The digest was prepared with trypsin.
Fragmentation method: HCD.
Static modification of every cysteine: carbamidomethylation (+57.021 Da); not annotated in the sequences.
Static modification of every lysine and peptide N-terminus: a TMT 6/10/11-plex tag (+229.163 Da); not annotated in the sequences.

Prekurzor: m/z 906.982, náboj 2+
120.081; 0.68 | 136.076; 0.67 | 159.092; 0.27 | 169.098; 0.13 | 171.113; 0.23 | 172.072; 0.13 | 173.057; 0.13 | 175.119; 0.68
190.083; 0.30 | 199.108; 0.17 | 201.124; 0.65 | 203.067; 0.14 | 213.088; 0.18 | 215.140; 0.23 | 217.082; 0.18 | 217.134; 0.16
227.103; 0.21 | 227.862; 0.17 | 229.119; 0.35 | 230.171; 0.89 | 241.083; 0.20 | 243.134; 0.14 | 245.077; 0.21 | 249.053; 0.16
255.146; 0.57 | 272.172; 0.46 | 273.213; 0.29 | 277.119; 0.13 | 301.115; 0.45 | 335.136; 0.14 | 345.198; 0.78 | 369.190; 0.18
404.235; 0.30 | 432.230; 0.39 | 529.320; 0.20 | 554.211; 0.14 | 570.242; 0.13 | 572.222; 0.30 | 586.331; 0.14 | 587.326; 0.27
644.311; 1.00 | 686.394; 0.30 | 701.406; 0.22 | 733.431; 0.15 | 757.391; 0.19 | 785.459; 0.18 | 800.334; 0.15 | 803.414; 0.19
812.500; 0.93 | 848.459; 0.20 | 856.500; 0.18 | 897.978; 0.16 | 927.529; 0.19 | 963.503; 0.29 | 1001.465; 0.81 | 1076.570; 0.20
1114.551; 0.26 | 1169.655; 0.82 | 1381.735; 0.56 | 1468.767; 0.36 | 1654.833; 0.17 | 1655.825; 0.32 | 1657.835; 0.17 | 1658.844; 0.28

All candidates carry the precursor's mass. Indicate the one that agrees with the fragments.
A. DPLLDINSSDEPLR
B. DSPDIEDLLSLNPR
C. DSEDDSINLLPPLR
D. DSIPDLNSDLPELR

B - DSPDIEDLLSLNPR.

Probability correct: 0.99
Peak annotations:
y1	175.119
int(LS)	201.124
int(PD)	213.088
int(IE-CO)	215.140
int(ED-CO)	217.082
int(DI)	229.119
whole tag	230.171
int(IE)	243.134
int(ED)	245.077
y2-NH3	255.146
y2	272.172
b1	345.198
y3-NH3	369.190
a2	404.235
b2	432.230
int(PDIED)	570.242
y5	586.331
b4	644.311
b5	757.391
y7	812.500
precursor-H2O²⁺	897.978
y8	927.529
b7	1001.465
b8	1114.551
y10	1169.655
y12	1381.735
y13	1468.767